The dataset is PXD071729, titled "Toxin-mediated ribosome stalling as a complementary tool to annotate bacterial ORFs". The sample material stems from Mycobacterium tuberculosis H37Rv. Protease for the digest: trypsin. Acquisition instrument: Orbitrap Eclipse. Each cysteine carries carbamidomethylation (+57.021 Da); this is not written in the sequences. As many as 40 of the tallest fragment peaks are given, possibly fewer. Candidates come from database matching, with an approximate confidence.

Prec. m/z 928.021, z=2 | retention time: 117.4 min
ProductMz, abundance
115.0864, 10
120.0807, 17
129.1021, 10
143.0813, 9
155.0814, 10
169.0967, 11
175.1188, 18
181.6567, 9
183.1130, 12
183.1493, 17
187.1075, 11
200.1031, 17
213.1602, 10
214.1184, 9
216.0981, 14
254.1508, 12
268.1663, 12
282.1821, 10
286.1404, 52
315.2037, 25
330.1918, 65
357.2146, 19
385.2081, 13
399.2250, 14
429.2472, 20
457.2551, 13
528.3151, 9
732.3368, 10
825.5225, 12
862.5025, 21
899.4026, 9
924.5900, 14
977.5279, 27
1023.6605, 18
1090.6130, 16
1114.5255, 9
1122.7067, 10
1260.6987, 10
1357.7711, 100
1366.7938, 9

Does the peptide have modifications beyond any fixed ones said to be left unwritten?
No, there is none to report.

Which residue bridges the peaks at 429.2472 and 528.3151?
gap=99.0679; residue=valine (V); residue mass=99.0684

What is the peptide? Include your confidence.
{"AAAQFDEVVVAILVNPAK": "99%"}

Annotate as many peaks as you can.
115.0864: a2; 120.0807: Imm-F; 129.1021: y1-H2O; 143.0813: b2; 214.1184: b3; 315.2037: y3; 429.2472: y4; 528.3151: y5; 825.5225: y8; 924.5900: y9; 1023.6605: y10; 1366.7938: y13

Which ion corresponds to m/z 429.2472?
What appears at m/z 429.2472 is y4, namely the last 4 residues (NPAK), charge 1+.

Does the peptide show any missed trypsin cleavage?
Zero missed sites.